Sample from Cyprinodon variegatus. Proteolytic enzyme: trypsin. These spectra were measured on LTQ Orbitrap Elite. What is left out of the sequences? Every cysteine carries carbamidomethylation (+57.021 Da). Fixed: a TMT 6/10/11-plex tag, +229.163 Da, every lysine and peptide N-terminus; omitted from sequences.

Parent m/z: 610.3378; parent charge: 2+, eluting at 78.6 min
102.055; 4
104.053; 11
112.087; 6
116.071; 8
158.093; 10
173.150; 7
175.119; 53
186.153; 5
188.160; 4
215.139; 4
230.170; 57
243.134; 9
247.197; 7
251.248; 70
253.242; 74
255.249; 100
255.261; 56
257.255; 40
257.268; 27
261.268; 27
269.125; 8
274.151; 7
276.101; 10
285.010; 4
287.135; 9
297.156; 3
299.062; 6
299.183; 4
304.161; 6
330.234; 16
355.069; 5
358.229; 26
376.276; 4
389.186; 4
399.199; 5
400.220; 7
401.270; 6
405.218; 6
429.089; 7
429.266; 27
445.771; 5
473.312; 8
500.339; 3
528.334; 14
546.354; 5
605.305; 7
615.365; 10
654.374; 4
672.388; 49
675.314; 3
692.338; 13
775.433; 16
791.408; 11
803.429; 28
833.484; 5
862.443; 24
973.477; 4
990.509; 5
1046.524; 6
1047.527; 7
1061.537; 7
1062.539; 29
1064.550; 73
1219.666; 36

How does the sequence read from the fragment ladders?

At charge 2+, a precursor m/z of 610.3378 gives a neutral mass of 1218.661 Da.

For the y series, read from the C-terminus and start from water plus a proton (19.018):
y1 175.119: +156.101 = R
y2 304.161: +129.042 = E
y 605.305: +301.144 = a gap (residues unknown)
y 692.338: +87.033 = S
y 791.408: +99.070 = V
y 862.443: +71.035 = A
From the last y ion to the whole peptide (MH+): 357.23 = Q with the terminal +229.16

b ladder as read from the N-terminus, with a proton (1.007) as the base:
b1 358.229: +357.222 = Q with the terminal +229.16
b2 429.266: +71.037 = A
b3 528.334: +99.068 = V
b4 615.365: +87.031 = S
b5 672.388: +57.023 = G
b6 803.429: +131.041 = M
The whole peptide (MH+ - H2O) lies 398.23 above the last b ion, matching a gap (residues unknown)

Between the cleavages of b 803.429 and y 304.161, by the precursor mass: 113.09 = L/I

The matching sequence is QAVSGMLER, which has a calculated mass of 1218.659 Da. The ladders do not distinguish L from I.

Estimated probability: 0.99
Explained peaks: {"102.06": "imm E", "104.05": "imm M", "112.09": "imm R-NH3", "158.09": "y(1)-NH3", "175.12": "y(1)", "230.17": "tag ion", "276.10": "int(SGM)", "287.14": "y(2)-NH3", "304.16": "y(2)", "330.23": "a(1)", "358.23": "b(1)", "389.19": "int(SGML)", "400.22": "y(3)-NH3", "401.27": "a(2)", "429.27": "b(2)", "500.34": "a(3)", "528.33": "b(3)", "605.31": "y(5)", "615.37": "b(4)", "654.37": "b(5)-H2O", "672.39": "b(5)", "675.31": "y(6)-NH3", "692.34": "y(6)", "775.43": "a(6)", "791.41": "y(7)", "803.43": "b(6)", "862.44": "y(8)", "1219.67": "p"}